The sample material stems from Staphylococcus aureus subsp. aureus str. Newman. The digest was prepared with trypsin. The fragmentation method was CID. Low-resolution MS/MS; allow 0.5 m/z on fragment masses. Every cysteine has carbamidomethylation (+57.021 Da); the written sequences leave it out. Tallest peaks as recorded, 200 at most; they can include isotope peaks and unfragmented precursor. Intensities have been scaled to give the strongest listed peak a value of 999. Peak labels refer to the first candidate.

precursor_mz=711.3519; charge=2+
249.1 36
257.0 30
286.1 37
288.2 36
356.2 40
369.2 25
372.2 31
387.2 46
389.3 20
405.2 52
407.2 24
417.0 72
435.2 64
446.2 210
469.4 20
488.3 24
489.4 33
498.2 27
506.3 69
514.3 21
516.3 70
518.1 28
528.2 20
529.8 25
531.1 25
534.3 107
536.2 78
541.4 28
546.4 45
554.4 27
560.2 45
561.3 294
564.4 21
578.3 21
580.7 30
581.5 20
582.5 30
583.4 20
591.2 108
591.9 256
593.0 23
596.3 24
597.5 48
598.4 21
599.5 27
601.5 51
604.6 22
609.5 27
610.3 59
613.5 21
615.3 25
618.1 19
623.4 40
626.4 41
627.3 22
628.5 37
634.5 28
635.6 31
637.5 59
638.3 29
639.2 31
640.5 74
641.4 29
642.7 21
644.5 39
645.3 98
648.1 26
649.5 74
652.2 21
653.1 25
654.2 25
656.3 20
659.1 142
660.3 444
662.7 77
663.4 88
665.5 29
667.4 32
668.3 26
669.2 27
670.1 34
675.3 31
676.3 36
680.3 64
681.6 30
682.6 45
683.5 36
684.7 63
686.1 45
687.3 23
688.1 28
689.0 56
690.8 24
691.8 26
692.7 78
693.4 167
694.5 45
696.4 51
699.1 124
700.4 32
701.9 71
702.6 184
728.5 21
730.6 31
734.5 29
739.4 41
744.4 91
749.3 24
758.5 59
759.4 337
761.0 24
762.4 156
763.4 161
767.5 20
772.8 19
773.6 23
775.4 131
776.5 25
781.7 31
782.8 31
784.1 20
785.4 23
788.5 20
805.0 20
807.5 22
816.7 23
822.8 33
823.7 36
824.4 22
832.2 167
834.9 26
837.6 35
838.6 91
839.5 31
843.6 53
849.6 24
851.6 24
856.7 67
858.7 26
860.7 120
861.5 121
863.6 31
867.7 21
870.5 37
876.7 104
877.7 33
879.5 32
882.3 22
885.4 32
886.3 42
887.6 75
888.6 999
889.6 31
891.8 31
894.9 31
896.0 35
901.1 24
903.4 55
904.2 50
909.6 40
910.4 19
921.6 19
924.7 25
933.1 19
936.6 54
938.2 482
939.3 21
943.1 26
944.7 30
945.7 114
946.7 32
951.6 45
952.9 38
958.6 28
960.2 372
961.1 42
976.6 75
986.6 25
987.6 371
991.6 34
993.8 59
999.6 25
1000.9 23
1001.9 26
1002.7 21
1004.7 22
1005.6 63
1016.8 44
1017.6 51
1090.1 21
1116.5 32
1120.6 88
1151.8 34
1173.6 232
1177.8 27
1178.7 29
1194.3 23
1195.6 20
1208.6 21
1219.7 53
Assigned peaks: y3 405.2 | y4 536.2 | y5 649.5 | y6 763.4 | y7 876.7 | y9 1120.6 | b5 546.4 | b5-H2O 528.2 | prec-H2O²⁺ 702.6 | y7 isotope 877.7
Leading candidate: TTVDELNLMTER
Est. probability: 99%
Modifications: none
Molecular formula: C58H100N16O23S
Calculated mass: 1420.6868 Da
Explained intensity: 7%
Cleavages seen: 6 of 11
Source protein: Putative long chain fatty acid-CoA ligase VraA (NWMN_0123, A0A0H3K687)
Residues: 380-391
Neutral mass: 1420.689 Da
Order taken from the database: T1-V3, D4-E5, T10-R12